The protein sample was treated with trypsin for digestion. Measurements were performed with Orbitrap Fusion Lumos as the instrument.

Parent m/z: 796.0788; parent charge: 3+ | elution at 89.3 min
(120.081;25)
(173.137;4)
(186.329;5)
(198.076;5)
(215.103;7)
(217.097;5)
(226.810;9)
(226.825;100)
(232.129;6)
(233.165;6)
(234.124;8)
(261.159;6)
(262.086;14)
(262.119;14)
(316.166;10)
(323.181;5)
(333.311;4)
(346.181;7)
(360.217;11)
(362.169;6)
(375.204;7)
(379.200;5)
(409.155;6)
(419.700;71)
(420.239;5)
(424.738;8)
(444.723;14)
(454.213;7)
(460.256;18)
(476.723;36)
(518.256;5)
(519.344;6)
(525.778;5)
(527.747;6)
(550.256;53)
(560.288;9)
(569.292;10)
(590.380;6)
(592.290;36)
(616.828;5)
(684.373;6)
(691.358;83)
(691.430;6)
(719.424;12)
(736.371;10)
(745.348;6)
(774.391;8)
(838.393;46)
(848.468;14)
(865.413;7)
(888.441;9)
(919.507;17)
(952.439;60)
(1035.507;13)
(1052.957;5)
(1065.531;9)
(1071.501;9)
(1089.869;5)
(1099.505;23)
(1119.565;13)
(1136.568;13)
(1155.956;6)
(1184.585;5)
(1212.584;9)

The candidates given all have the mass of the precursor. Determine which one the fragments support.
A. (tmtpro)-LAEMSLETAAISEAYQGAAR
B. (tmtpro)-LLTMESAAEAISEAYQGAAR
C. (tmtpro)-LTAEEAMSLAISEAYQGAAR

Final answer: C, (tmtpro)-LTAEEAMSLAISEAYQGAAR.

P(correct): 0.99
Peak assignments:
y9²⁺ 476.723
b2 519.344
b3 590.380
a4 691.430
b4 719.424
y7 736.371
b5 848.468
y8 865.413
b6 919.507
y9 952.439
y10 1065.531
b8-H2O 1119.565
y11 1136.568